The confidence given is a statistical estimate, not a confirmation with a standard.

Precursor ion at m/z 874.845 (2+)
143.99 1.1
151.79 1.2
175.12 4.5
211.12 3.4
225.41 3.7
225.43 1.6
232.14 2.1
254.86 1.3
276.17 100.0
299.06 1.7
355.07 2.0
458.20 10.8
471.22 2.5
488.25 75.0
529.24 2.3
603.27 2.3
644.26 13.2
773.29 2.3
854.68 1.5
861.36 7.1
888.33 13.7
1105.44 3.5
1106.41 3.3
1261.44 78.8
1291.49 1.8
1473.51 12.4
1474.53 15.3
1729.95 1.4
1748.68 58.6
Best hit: ARDDADEDEEDPDTR (confidence 99%)
Theoretical neutral mass: 1747.6769 Da | Cleavages seen: 9 of 14 | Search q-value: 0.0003 | From protein: V-type proton ATPase subunit B (VMA2, P16140) | Residues: 488-502 | Residues the ladder does not order: A1-D4, P12-D13
Fragment ions:
143.99 1.1 ?
151.79 1.2 ?
175.12 4.5 y1
211.12 3.4 b2-NH3
225.41 3.7 ?
225.43 1.6 ?
232.14 2.1 ?
254.86 1.3 ?
276.17 100.0 y2
299.06 1.7 ?
355.07 2.0 ?
458.20 10.8 b4
471.22 2.5 y4-NH3
488.25 75.0 y4
529.24 2.3 b5
603.27 2.3 y5
644.26 13.2 b6
773.29 2.3 b7
854.68 1.5 ?
861.36 7.1 y7
888.33 13.7 b8
1105.44 3.5 y9
1106.41 3.3 ?
1261.44 78.8 b11
1291.49 1.8 y11
1473.51 12.4 b13
1474.53 15.3 ?
1729.95 1.4 ?
1748.68 58.6 parent

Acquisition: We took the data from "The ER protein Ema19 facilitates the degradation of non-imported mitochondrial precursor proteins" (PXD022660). Species listed for the study: Chlamydomonas reinhardtii and Saccharomyces cerevisiae. Experimental condition: material: cell lysate; medium: full medium with 2% glucose; extract: GFP-Trap co-immunoprecipitation, on-bead tryptic digest. The peptides come from proteins digested with trypsin. Acquisition was done on Q Exactive HF. The peak lists were processed by MaxQuant, which moves fragments of known charge to their 1+ m/z.